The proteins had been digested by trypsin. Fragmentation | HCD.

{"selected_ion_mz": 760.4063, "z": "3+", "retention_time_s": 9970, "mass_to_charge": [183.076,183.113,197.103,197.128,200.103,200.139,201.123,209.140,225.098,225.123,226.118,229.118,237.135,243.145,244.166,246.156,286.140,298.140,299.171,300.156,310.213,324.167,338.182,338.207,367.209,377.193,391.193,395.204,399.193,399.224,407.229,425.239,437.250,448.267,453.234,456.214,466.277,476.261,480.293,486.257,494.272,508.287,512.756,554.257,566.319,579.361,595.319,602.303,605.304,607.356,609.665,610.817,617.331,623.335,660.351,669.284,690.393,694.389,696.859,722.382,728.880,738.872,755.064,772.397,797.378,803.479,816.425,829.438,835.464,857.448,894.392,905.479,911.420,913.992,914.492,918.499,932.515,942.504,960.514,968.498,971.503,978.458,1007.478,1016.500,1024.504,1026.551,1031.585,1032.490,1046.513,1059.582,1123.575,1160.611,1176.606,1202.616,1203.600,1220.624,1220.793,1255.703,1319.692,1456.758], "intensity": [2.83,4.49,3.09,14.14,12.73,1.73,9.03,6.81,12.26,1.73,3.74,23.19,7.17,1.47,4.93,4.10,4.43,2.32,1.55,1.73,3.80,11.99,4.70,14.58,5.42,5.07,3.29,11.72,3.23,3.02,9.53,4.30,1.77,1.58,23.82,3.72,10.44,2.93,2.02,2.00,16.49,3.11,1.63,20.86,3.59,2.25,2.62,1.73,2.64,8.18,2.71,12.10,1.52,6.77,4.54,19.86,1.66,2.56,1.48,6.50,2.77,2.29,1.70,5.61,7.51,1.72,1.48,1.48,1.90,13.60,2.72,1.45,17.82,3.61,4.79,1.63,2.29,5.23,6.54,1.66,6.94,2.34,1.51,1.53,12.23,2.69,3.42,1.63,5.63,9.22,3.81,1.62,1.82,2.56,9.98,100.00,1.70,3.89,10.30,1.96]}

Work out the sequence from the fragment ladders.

The precursor at m/z 760.4063 with charge 3+ has a neutral mass of 2278.197 Da.

y-ion ladder, read starting at the C-terminus, from H2O plus a proton (19.018):
y? 391.193: +372.175 = tentatively W + W
y? 554.257: +163.064 = Y
y? 669.284: +115.027 = D
y? 797.378: +128.094 = K
y? 911.420: +114.042 = N
y? 1024.504: +113.084 = L/I
y? 1123.575: +99.071 = V
y? 1220.624: +97.049 = P
y? 1319.692: +99.068 = V
y? 1456.758: +137.066 = H
Difference between MH+ and the last y ion: 822.45 = a gap of unknown composition

b series from the N-terminal end, starting value H+ (1.007):
b? 225.123: +224.116 = a gap of unknown composition
b? 338.207: +113.084 = L/I
b? 453.234: +115.027 = D
b? 566.319: +113.085 = L/I
b? 623.335: +57.016 = G
b? 960.514: +337.179 = a gap of unknown composition
b? 1059.582: +99.068 = V
b? 1255.703: +196.121 = a gap (could be P + V, in either order)

Joining the ladders at b 623.335 and y 1456.758: 200.12 = a gap (could be L/I + S, or T + V, in either order)

What the steps support is [224.116 Da]LDLG[200.12 Da]HVPVLNKDY[372.175 Da]; they leave the rest open. I and L are not distinguished.

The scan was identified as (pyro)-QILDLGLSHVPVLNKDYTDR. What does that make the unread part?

224.116 = (pyro)-QI (calculated 224.116)
200.12 = LS (calculated 200.116)
372.175 = TDR (calculated 372.176)
Peptide mass: 2278.196 Da (calculated).

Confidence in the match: 0.99
Ions assigned: 391.193 = y3+ | 554.257 = y4+ | 669.284 = y5+ | 797.378 = y6+ | 399.193 = y6++ | 911.420 = y7+ | 456.214 = y7++ | 1024.504 = y8+ | 512.756 = y8++ | 1123.575 = y9+ | 1220.624 = y10+ | 610.817 = y10++ | 1319.692 = y11+ | 660.351 = y11++ | 1456.758 = y12+ | 728.880 = y12++ | 772.397 = y13++ | 857.448 = y15++ | 913.992 = y16++ | 971.503 = y17++ | 225.123 = b2+ | 338.207 = b3+ | 453.234 = b4+ | 566.319 = b5+ | 623.335 = b6+ | 960.514 = b9+ | 1059.582 = b10+ | 1255.703 = b12+ | 894.392 = y7-NH3+ | 1007.478 = y8-NH3+ | 1202.616 = y10-H2O+ | 1203.600 = y10-NH3+ | 602.303 = y10-NH3++ | 905.479 = y16-NH3++ | 942.504 = b9-H2O+ | 197.128 = a2+ | 310.213 = a3+ | 425.239 = a4+ | 932.515 = a9+ | 1031.585 = a10+ | 183.113 = int. LS-H2O | 197.103 = int. SH-CO | 201.123 = int. LS | 209.140 = int. HV-CO | 225.098 = int. SH | 229.118 = int. LD | 237.135 = int. HV | 243.145 = int. NK | 286.140 = int. DLG | 324.167 = int. SHV | 338.182 = int. LSH | 395.204 = int. GLSH | 399.224 = int. LDLG | 437.250 = int. LSHV | 914.492 = y16++ isotope